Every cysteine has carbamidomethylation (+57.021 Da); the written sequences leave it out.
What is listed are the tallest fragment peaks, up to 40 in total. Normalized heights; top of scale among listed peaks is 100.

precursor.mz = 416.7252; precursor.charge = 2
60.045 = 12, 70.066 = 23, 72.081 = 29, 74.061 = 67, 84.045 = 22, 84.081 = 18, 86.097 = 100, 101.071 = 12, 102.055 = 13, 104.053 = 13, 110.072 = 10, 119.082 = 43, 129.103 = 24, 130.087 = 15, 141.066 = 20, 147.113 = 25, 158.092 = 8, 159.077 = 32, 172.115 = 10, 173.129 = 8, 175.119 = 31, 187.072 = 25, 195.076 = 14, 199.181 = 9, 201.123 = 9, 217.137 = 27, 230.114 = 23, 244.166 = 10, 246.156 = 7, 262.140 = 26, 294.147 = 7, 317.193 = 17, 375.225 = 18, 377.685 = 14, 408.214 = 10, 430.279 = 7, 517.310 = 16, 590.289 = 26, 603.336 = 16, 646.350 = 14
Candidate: TQEVLDK [fairly high]
Formula: C35H61N9O14 | Monoisotopic mass: 831.4338 Da | Error: +2.5 ppm | Explained intensity: 51% | Bond coverage: 4 of 6 | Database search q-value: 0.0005 | From protein: Long-chain-fatty-acid--CoA ligase 5 (Acsl5, Q8JZR0) | Protein positions: 511-517 | Protein's organism: Mus musculus | Observed mass: 831.436 Da | Order not shown by the fragments: T1-Q2, E3-V4
Labelled peaks:
60.045 = 12 (?), 70.066 = 23 (?), 72.081 = 29 (imm V), 74.061 = 67 (a1+), 84.045 = 22 (imm E-H2O), 84.081 = 18 (imm K-NH3), 86.097 = 100 (imm L/I), 101.071 = 12 (imm Q), 102.055 = 13 (imm E), 104.053 = 13 (?), 110.072 = 10 (?), 119.082 = 43 (?), 129.103 = 24 (y1-H2O+), 130.087 = 15 (y1-NH3+), 141.066 = 20 (?), 147.113 = 25 (y1+), 158.092 = 8 (?), 159.077 = 32 (?), 172.115 = 10 (?), 173.129 = 8 (?), 175.119 = 31 (?), 187.072 = 25 (?), 195.076 = 14 (?), 199.181 = 9 (?), 201.123 = 9 (?), 217.137 = 27 (?), 230.114 = 23 (b2+), 244.166 = 10 (?), 246.156 = 7 (?), 262.140 = 26 (y2+), 294.147 = 7 (?), 317.193 = 17 (?), 375.225 = 18 (y3+), 377.685 = 14 (?), 408.214 = 10 (precursor-NH3++), 430.279 = 7 (?), 517.310 = 16 (?), 590.289 = 26 (?), 603.336 = 16 (y5+), 646.350 = 14 (?)

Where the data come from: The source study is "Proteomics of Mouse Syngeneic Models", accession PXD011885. The sample material stems from Mus musculus. Sample details: strain: 4T1; tumor type: breast cancer; extract: membrane-enriched fraction. Proteins were subjected to digestion with trypsin. Run on Q Exactive, fragmented with HCD.